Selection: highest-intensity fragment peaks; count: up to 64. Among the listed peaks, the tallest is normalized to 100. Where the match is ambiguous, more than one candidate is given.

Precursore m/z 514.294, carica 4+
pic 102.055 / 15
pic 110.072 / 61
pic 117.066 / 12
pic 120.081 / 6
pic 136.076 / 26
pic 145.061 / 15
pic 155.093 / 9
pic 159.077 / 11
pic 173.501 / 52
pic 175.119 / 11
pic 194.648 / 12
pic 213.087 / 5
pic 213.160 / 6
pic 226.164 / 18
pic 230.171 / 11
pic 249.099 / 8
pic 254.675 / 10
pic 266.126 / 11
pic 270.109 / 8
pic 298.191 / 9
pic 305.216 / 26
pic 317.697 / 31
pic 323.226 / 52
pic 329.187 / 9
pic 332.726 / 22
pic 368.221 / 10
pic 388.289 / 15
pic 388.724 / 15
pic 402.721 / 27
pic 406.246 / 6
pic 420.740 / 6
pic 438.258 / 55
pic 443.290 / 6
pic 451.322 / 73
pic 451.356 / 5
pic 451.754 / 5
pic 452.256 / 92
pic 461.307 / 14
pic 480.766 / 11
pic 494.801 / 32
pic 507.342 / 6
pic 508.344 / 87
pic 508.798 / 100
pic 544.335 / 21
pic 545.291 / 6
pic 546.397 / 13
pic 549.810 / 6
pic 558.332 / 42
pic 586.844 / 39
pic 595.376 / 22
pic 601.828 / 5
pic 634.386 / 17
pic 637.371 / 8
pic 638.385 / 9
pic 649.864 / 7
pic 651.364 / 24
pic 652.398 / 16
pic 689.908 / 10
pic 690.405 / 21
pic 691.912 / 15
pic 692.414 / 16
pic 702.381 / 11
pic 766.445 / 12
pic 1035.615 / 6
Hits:
1) (tmtpro)-HQSFVLVGETGSGK(tmtpro) | very strong
Modified residues: a TMTpro tag on the N-terminus and a TMTpro tag on K14 | Formula: C79[13C]14H150N20[15N]4O27 | Theoretical neutral mass: 2053.1453 Da | Matched intensity: 59% | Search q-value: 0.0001 | Measured neutral mass: 2053.147 Da | Residues the ladder does not order: H1-S3
Peak identities: 451.32 is y_1, 226.16 is y_1(2+), 508.34 is y_2, 254.68 is y_2(2+), 595.38 is y_3, 298.19 is y_3(2+), 652.40 is y_4, 329.19 is b_3(2+), 402.72 is b_4(2+), 452.26 is b_5(2+), 508.80 is b_6(2+), 558.33 is b_7(2+), 586.84 is b_8(2+), 651.36 is b_9(2+), 634.39 is y_4-H2O, 317.70 is y_4-H2O(2+), 368.22 is y_5-H2O(2+), 690.41 is y_11-H2O(2+), 117.07 is int. GS-CO, 145.06 is int. GS, 159.08 is int. TG, 213.16 is int. VL, 102.06 is imm. E, 110.07 is imm. H, 120.08 is imm. F, 305.22 is intact tag

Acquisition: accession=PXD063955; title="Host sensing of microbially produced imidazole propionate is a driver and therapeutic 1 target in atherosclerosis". Biological source: Mus musculus. Digestion protease: trypsin. Data were collected with HCD fragmentation on Orbitrap Fusion.